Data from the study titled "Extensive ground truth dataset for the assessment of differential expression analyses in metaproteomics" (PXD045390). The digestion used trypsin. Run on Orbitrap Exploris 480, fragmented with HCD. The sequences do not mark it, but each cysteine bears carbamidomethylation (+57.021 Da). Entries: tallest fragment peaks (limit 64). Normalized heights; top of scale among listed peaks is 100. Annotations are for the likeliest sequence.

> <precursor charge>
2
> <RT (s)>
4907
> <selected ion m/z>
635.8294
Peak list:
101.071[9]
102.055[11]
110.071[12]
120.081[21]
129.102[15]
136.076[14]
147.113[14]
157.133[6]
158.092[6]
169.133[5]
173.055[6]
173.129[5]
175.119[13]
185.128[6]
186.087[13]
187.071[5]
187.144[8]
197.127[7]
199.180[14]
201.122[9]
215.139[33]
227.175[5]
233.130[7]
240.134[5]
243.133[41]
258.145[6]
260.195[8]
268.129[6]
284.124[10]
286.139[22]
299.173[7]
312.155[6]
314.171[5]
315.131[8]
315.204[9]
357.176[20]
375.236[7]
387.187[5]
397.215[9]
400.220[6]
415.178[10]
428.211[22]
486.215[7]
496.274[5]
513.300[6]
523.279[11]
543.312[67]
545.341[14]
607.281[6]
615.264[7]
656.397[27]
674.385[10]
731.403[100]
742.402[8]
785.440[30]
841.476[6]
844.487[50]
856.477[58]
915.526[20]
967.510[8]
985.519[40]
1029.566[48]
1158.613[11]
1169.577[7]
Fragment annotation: 147.113 is y1 +K, 260.195 is y2 +I, 543.312 is y5 +PGE, 656.397 is y6 +L, 785.440 is y7 +E, 856.477 is y8 +A, 985.519 is y9 +E, 173.055 is b2 +GD, 286.139 is b3 +I, 415.178 is b4 +E, 486.215 is b5 +A, 615.264 is b6 +E, 129.102 is y1-H2O, 967.510 is y9-H2O, 268.129 is b3-H2O, 258.145 is a3, 387.187 is a4, 284.124 is internal PGE, 314.171 is internal IEA, 102.055 is Imm-E
Leading candidate: GDIEAELPGEIK
Conf.: very strong, 99%
Mods: none; Chemical formula: C55H91N13O21; Monoisotopic mass: 1269.6452 Da; Mass error: -0.8 ppm; Cleavages seen: 8 of 11; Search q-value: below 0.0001
Probably co-isolated: IENALGEAVLSR, charge 2, m/z 636.35; its peaks: 175.119 is y1, 243.133 is b2, 357.176 is b3, 375.236 is y3, 428.211 is b4, 545.341 is y5, 674.385 is y6, 731.403 is y7, 844.487 is y8, 915.526 is y9, 1029.566 is y10, 1158.613 is y11